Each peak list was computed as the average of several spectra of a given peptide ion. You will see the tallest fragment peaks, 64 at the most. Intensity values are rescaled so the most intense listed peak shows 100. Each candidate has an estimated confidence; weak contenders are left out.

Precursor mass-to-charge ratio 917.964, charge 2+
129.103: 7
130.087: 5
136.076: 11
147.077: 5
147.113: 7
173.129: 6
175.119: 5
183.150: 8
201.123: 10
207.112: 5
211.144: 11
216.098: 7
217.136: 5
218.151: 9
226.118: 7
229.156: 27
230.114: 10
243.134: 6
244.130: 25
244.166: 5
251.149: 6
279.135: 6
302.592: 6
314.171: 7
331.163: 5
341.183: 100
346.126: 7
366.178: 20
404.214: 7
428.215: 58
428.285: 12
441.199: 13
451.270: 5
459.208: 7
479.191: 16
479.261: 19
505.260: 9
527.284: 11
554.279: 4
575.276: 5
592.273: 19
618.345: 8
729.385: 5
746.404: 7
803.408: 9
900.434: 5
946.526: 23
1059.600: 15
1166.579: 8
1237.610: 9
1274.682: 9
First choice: LSMDNSQLSLQLTGEAK
Certainty: very high, 99%
Competing matches: none close
Calculated monoisotopic mass: 1833.9142 Da
Fragment ions: {"y1-H2O": 129.10, "y1-NH3": 130.09, "y1": 147.11, "a2": 173.13, "b2": 201.12, "y2": 218.15, "y4": 404.21, "y5": 505.26, "y6": 618.35, "y7-NH3": 729.39, "y7": 746.40, "y9": 946.53, "y10": 1059.60, "y12": 1274.68}

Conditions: Sample source (organism): Escherichia coli. Fragmentation by HCD.